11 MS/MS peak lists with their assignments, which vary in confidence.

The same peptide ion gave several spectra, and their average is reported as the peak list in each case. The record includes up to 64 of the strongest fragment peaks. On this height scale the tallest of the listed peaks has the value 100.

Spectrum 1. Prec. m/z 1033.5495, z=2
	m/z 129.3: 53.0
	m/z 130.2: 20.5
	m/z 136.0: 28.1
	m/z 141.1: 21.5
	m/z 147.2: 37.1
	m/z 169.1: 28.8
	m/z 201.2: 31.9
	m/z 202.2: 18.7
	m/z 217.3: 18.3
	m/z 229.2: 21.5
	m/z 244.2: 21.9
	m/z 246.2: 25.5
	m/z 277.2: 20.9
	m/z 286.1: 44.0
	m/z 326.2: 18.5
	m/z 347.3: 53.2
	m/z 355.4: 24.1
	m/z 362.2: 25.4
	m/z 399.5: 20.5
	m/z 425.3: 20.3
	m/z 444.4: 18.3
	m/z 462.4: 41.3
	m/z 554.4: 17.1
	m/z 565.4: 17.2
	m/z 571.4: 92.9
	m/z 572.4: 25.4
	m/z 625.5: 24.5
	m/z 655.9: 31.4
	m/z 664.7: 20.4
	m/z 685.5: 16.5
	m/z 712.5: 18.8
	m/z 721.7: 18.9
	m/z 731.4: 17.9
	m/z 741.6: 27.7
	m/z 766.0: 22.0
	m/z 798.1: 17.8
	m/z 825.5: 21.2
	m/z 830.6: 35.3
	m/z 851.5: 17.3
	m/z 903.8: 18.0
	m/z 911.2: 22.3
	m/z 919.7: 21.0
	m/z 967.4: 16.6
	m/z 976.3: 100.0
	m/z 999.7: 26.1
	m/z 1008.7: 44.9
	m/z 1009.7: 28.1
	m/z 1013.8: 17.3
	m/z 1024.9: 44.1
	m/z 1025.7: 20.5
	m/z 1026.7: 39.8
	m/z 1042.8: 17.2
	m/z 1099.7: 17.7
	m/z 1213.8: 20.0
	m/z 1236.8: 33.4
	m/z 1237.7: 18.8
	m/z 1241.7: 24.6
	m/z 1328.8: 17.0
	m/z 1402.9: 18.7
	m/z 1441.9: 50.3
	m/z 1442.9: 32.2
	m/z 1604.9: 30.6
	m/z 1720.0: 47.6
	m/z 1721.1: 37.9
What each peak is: 147.2 [y1], 246.2 [y2], 347.3 [y3], 462.4 [y4], 625.5 [y5], 825.5 [y7], 1236.8 [y11], 919.7 [y16^2], 976.3 [y17^2], 229.2 [b2], 286.1 [b3], 830.6 [b7], 1026.7 [b9], 1241.7 [b11], 1328.8 [b12], 1441.9 [b13], 721.7 [b13^2], 1604.9 [b14], 1720.0 [b15], 1008.7 [b9-18], 201.2 [a2], 1024.9 [precursor-18^2], 136.0 [imm(Y)], 1009.7 [b9-18 M+1], 1237.7 [y11 M+1], 1442.9 [b13 M+1], 1721.1 [b15 M+1]
Top candidate: DLGLQFRPVSQSLYDTVK (99%)
Theoretical neutral mass: 2065.0844 Da | Explained intensity: 52% | Stretches of unproven order: L4-R7, P8-V9, S10-Q11

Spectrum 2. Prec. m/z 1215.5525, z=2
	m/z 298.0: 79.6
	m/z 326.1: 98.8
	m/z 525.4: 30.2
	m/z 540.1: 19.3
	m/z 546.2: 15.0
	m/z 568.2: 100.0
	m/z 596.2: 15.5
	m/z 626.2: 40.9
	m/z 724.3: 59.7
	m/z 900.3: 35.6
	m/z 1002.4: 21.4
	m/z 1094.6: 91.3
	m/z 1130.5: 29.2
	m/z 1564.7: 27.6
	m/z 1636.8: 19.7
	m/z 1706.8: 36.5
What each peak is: 900.3 [y9], 1130.5 [y11], 1564.7 [y15], 1706.8 [y17], 1094.6 [y22^2], 568.2 [b5], 724.3 [b7], 540.1 [a5]
Top candidate: [Acetyl]-AEPEVGVAADTAM[Oxidation]ETEAPEAAGQK (90%)
Theoretical neutral mass: 2429.0904 Da | Explained intensity: 55% | Stretches of unproven order: A1-E2, P3-V5, G6-V7, D10-M13, E14-T15, E16-K24

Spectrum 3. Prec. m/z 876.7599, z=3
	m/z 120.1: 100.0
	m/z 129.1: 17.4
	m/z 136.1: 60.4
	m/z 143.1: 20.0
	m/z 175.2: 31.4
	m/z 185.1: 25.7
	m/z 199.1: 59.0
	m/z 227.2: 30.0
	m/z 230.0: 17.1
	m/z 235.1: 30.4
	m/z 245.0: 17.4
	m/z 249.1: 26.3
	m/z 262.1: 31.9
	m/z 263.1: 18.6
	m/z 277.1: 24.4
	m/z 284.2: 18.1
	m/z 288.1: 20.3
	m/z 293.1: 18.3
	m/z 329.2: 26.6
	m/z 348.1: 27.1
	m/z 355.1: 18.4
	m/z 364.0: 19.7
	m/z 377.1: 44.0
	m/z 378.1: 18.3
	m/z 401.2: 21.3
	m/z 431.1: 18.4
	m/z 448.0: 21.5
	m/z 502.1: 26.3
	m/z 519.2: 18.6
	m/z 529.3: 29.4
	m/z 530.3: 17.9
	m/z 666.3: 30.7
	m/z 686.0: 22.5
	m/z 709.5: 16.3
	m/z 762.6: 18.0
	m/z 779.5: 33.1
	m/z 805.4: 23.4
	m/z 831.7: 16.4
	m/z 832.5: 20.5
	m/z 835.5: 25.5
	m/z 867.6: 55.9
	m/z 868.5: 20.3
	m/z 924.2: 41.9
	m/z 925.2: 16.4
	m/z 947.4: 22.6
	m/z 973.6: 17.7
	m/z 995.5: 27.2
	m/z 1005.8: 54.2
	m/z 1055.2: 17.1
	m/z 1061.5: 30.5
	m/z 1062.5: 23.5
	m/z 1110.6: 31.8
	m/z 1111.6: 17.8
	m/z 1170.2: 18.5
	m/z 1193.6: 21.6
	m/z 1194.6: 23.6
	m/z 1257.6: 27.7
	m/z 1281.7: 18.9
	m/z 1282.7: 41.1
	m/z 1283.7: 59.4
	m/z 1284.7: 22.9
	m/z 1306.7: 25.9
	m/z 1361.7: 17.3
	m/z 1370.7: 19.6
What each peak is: 175.2 [y1], 288.1 [y2], 401.2 [y3], 529.3 [y4], 666.3 [y5], 779.5 [y6], 995.5 [y8], 1110.6 [y9], 1257.6 [y10], 1370.7 [y11], 686.0 [y11^2], 867.6 [y14^2], 924.2 [y15^2], 1005.8 [y16^2], 1055.2 [y17^2], 1170.2 [y19^2], 143.1 [b2], 502.1 [b5-18], 262.1 [a3], 120.1 [imm(F)], 136.1 [imm(Y)], 1111.6 [y9 M+1]
Top candidate: AAFN[Deamidated]DVYIAYELM[Oxidation]DTDLHQIIR (99%)
Theoretical neutral mass: 2627.2578 Da | Explained intensity: 42% | Stretches of unproven order: N4-D5, A9-E11, T15-D16

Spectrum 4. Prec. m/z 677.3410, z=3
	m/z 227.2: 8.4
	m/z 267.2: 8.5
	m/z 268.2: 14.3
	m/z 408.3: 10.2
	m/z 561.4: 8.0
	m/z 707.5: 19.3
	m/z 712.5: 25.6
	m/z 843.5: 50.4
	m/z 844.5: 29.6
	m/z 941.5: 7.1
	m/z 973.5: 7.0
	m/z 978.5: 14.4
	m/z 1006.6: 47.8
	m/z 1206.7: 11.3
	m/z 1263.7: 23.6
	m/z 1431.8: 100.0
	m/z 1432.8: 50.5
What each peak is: 712.5 [y6], 843.5 [y7], 1006.6 [y8], 1206.7 [y10], 1263.7 [y11], 1431.8 [y13], 707.5 [y13-18^2], 844.5 [y7 M+1], 1432.8 [y13 M+1]
Top candidate: AM[Oxidation]VPALPAGSLYMEEVHAK (90%)
Theoretical neutral mass: 2029.0013 Da | Explained intensity: 82% | Stretches of unproven order: A1-L6, P7-A8, S10-L11, E14-K19

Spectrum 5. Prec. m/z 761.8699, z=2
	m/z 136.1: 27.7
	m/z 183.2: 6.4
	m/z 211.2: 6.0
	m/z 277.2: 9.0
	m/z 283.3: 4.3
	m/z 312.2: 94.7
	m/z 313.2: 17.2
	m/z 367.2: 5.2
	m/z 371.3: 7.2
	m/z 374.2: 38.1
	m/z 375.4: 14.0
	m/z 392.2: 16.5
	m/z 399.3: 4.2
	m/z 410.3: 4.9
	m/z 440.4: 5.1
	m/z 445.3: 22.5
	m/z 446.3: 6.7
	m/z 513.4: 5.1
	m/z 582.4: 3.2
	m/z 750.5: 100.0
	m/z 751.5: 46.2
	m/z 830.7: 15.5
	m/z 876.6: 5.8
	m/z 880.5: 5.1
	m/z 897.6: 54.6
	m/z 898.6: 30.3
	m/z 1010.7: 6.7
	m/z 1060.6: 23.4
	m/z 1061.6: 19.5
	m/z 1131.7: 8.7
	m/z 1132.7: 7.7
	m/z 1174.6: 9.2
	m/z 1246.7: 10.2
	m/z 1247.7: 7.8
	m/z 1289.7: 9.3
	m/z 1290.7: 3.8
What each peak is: 312.2 [y2], 750.5 [y6], 897.6 [y7], 1060.6 [y8], 1131.7 [y9], 1246.7 [y10], 277.2 [b2], 392.2 [b3], 410.3 [y3-17], 880.5 [y7-17], 440.4 [y7-18^2], 374.2 [b3-18], 445.3 [b4-18], 136.1 [imm(Y)], 375.4 [b3-18 M+1], 751.5 [y6 M+1], 898.6 [y7 M+1], 1061.6 [y8 M+1], 1132.7 [y9 M+1], 1247.7 [y10 M+1]
Top candidate: EFDAYFPILDHR (99%)
Theoretical neutral mass: 1521.7252 Da | Explained intensity: 82% | Stretches of unproven order: E1-F2, P7-D10, H11-R12

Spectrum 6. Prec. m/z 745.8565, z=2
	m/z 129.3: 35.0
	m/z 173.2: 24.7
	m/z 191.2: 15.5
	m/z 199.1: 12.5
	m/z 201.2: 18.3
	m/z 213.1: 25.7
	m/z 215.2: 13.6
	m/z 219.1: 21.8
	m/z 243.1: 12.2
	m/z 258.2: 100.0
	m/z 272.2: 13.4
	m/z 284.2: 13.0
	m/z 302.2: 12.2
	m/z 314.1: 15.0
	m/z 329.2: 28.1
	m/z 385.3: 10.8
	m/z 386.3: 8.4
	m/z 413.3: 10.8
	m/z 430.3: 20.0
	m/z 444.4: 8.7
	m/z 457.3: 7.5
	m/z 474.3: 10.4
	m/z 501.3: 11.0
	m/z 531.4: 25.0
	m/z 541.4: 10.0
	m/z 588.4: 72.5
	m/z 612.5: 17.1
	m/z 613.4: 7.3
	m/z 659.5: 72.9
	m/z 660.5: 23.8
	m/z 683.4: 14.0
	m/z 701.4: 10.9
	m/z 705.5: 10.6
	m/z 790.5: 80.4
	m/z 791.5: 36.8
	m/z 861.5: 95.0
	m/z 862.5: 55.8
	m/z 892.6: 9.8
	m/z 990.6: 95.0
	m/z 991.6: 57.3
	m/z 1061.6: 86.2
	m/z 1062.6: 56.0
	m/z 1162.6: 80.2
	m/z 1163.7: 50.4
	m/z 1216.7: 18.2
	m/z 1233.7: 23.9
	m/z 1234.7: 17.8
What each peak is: 474.3 [y3], 531.4 [y4], 588.4 [y5], 659.5 [y6], 790.5 [y7], 861.5 [y8], 990.6 [y9], 1061.6 [y10], 1162.6 [y11], 1233.7 [y12], 258.2 [b3], 329.2 [b4], 430.3 [b5], 501.3 [b6], 701.4 [b8], 457.3 [y3-17], 1216.7 [y12-17], 413.3 [b5-17], 683.4 [b8-18], 660.5 [y6 M+1], 791.5 [y7 M+1], 862.5 [y8 M+1], 991.6 [y9 M+1], 1062.6 [y10 M+1], 1163.7 [y11 M+1], 1234.7 [y12 M+1]
Top candidate: DAAATAEAMAGGWLR (99%)
Theoretical neutral mass: 1489.6984 Da | Explained intensity: 79% | Stretches of unproven order: D1-A3, W13-R15

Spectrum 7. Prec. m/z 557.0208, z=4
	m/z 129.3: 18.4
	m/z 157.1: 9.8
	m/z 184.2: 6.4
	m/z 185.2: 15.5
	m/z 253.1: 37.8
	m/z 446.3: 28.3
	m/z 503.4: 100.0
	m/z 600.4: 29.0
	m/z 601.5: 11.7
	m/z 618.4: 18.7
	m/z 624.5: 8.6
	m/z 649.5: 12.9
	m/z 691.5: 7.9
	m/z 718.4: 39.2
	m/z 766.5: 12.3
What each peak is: 446.3 [y4], 503.4 [y5], 718.4 [y7], 253.1 [b2], 184.2 [b3^2], 691.5 [b6], 157.1 [y1-18], 600.4 [y6-17], 601.5 [y6-17 M+1]
Top candidate: DHNKPVQEVLAEM[Oxidation]TNGGVDR (90%)
Theoretical neutral mass: 2224.0542 Da | Explained intensity: 76% | Stretches of unproven order: D1-H2, K4-V6, Q7-M13, T14-N15, G17-R20

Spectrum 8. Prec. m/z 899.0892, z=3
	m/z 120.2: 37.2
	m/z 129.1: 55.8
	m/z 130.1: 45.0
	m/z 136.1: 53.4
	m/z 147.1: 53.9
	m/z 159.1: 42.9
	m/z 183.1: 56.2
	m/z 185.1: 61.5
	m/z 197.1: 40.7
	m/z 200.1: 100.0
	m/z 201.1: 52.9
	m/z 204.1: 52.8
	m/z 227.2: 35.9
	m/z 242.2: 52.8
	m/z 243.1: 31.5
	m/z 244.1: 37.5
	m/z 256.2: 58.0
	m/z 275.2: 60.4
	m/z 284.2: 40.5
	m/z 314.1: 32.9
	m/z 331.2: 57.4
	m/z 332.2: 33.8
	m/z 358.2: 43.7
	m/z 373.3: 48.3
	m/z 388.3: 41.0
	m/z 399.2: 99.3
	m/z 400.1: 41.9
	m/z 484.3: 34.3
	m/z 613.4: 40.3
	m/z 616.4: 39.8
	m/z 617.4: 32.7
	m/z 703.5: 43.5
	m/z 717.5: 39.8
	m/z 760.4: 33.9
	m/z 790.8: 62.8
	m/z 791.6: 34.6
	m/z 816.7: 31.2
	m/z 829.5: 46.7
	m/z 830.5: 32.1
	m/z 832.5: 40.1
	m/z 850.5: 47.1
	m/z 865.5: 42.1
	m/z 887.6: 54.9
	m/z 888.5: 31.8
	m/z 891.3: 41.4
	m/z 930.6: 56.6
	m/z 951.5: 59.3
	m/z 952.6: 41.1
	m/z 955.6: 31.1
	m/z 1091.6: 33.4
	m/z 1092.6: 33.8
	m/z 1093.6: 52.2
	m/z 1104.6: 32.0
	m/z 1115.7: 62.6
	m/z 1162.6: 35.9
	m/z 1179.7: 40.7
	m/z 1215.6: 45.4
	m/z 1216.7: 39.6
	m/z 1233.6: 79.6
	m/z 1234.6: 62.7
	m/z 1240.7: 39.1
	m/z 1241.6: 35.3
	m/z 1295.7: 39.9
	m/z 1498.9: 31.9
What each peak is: 147.1 [y1], 204.1 [y2], 275.2 [y3], 388.3 [y4], 616.4 [y6], 703.5 [y7], 850.5 [y8], 951.5 [y9], 1179.7 [y11], 829.5 [b8], 1104.6 [b11], 1233.6 [b12], 816.7 [b15^2], 129.1 [y1-18], 314.1 [b3-18], 120.2 [imm(F)], 159.1 [imm(W)], 830.5 [b8 M+1], 952.6 [y9 M+1], 1234.6 [b12 M+1]
Top candidate: EMAAAFHAAGFEPWDITM[Oxidation]SDLLAGK (99%)
Theoretical neutral mass: 2694.2458 Da | Explained intensity: 32% | Stretches of unproven order: E1-A8, A9-F11, P13-W14, D20-L21

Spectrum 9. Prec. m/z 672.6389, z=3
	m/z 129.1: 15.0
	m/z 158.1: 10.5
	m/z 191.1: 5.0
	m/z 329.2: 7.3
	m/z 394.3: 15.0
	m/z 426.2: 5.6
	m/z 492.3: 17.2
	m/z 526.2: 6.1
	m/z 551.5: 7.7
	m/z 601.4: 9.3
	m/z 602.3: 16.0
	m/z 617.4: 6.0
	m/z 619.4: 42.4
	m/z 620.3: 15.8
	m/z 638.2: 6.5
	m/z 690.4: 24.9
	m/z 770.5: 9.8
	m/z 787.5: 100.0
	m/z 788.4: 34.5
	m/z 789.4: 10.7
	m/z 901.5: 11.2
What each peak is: 619.4 [y5], 690.4 [y6], 787.5 [y7], 394.3 [y7^2], 901.5 [y8], 158.1 [y1-17], 601.4 [y5-18], 602.3 [y5-17], 770.5 [y7-17], 492.3 [b10-18^2], 620.3 [y5 M+1], 788.4 [y7 M+1]
Top candidate: AINGALEC[Carbamidomethyl]N[Deamidated]GNNPAQMNAR (25%); or AIN[Deamidated]GALEC[Carbamidomethyl]NGNNPAQMNAR (25%); or something unlisted (50%)
Too few site-determining ions to place the modification firmly.

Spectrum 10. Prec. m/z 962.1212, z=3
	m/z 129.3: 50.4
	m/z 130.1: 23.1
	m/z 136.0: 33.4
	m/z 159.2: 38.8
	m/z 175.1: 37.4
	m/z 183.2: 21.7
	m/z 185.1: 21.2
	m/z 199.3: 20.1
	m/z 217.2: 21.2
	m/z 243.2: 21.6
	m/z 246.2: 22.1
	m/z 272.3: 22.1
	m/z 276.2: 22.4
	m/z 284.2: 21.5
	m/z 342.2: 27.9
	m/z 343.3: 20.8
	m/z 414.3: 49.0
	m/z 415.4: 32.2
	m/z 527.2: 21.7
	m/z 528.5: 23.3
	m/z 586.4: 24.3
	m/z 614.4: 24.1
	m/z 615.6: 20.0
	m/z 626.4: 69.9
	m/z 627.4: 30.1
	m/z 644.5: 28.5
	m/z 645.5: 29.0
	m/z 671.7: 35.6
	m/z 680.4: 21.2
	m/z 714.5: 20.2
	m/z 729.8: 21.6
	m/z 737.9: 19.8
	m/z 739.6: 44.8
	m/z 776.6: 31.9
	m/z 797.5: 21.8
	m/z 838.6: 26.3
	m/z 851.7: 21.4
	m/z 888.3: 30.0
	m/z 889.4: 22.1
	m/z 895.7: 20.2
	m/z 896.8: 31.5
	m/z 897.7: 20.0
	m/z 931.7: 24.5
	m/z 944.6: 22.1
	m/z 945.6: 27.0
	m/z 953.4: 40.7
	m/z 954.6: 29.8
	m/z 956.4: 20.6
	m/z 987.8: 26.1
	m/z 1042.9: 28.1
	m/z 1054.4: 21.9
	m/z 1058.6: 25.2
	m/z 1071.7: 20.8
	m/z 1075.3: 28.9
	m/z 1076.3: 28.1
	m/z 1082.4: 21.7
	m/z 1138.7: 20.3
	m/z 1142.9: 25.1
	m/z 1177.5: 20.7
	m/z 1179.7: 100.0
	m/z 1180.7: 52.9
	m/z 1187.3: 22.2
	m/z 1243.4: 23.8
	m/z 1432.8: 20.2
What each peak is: 175.1 [y1], 246.2 [y2], 343.3 [y3], 414.3 [y4], 626.4 [y6], 739.6 [y7], 838.6 [y8], 953.4 [y9], 1179.7 [y11], 243.2 [b2], 1058.6 [b10], 614.4 [b6-18], 956.4 [precursor-18^3], 627.4 [y6 M+1], 954.6 [y9 M+1], 1180.7 [y11 M+1]
Top candidate: ELMGNSEPEALMAGFQPEDVLPDAPAR (99%)
Theoretical neutral mass: 2883.3419 Da | Explained intensity: 34% | Stretches of unproven order: E1-L2, M3-A10, L11-Q16, P17-E18, P22-D23

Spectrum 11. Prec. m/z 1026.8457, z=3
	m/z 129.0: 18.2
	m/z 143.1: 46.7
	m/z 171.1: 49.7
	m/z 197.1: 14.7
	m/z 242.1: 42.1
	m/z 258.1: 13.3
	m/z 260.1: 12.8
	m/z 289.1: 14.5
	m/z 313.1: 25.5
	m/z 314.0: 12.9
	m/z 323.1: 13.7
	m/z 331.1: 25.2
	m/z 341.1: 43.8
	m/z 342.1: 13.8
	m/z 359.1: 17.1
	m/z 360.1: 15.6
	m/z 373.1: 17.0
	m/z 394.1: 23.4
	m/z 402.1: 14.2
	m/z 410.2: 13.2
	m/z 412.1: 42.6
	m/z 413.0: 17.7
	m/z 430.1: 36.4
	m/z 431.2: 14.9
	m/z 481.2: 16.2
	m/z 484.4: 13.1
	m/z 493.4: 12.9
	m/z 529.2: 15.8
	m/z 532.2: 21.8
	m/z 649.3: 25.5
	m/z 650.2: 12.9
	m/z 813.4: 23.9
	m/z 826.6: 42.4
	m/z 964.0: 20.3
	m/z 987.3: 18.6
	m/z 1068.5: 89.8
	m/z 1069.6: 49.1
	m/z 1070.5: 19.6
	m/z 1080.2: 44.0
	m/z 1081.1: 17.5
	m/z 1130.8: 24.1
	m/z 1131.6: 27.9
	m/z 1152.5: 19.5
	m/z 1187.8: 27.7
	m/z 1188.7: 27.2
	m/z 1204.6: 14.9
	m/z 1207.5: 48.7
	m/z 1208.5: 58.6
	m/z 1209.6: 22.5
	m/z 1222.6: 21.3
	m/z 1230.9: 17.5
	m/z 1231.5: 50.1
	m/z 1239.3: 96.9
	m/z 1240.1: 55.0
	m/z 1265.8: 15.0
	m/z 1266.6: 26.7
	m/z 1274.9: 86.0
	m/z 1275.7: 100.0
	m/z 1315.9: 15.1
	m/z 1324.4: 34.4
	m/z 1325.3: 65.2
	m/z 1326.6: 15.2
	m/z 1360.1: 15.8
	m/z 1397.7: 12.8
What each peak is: 289.1 [y3], 532.2 [y6], 323.1 [y7^2], 1068.5 [y12], 1397.7 [y15], 1131.6 [y23^2], 1275.7 [y26^2], 1325.3 [y27^2], 171.1 [b2], 258.1 [b3], 359.1 [b4], 430.1 [b5], 529.2 [b6], 1360.1 [b28^2], 129.0 [y1-18], 341.1 [b4-18], 412.1 [b5-18], 1208.5 [b25-18^2], 143.1 [a2], 331.1 [a4], 402.1 [a5], 813.4 [y9 or y17^2], 1266.6 [y14-17 or y26-18^2], 1069.6 [y12 M+1]
Top candidate: AVSTAVSSNTGEN[Deamidated]SFN[Deamidated]LNSKPASPAIATAAAK (25%); or AVSTAVSSN[Deamidated]TGENSFN[Deamidated]LNSKPASPAIATAAAK (25%); or AVSTAVSSN[Deamidated]TGEN[Deamidated]SFNLNSKPASPAIATAAAK (25%); or AVSTAVSSNTGENSFN[Deamidated]LN[Deamidated]SKPASPAIATAAAK (5%); or something unlisted (20%)
Too few site-determining ions to place the modification firmly.

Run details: Species sampled: Zea mays. Fragmentation by HCD. Fragment m/z values are accurate only to about 0.5.